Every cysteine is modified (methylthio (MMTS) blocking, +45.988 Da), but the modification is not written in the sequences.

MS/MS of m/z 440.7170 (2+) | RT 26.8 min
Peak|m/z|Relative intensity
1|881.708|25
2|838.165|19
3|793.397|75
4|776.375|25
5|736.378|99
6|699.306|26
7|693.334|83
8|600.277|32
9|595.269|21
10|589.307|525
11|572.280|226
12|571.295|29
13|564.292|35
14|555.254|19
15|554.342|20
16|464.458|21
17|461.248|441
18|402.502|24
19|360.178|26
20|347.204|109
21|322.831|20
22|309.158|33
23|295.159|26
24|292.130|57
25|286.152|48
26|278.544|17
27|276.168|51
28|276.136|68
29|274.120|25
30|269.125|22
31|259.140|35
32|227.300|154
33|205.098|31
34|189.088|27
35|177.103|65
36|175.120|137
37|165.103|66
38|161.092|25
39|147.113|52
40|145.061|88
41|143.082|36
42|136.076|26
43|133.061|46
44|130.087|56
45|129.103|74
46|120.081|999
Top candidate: SGFQNATR, confident
Formula: C36H57N13O13
Matched intensity: 77%
Peak labels: 120.081 (imm(F)); 145.061 (b2+); 175.120 (y1+); 177.103 (int. GF-CO); 205.098 (int. GF); 259.140 (y2-NH3+); 274.120 (b3-H2O+); 276.136 (int. FQ); 276.168 (y2+); 286.152 (y5-H2O++); 292.130 (b3+); 295.159 (y5++); 347.204 (y3+); 360.178 (y6-NH3++); 461.248 (y4+); 571.295 (y5-H2O+); 572.280 (y5-NH3+); 589.307 (y5+); 736.378 (y6+); 776.375 (y7-NH3+); 793.397 (y7+)

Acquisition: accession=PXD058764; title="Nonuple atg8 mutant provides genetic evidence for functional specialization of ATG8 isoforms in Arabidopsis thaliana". The specimen is from Arabidopsis thaliana. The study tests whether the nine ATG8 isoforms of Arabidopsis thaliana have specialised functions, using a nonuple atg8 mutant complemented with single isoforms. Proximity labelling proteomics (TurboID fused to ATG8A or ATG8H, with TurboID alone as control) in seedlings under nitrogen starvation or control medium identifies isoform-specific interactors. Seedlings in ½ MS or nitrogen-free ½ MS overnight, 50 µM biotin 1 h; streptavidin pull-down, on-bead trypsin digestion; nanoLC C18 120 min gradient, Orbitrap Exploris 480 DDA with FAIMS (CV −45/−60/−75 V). Conditions of this sample: strain: Col-0; material: seedlings, 7-day-old; extract: streptavidin pull-down of biotinylated proteins, on-bead trypsin digest. Cleavage enzyme: trypsin. Note that the data were acquired on Orbitrap Exploris 480 with HCD fragmentation.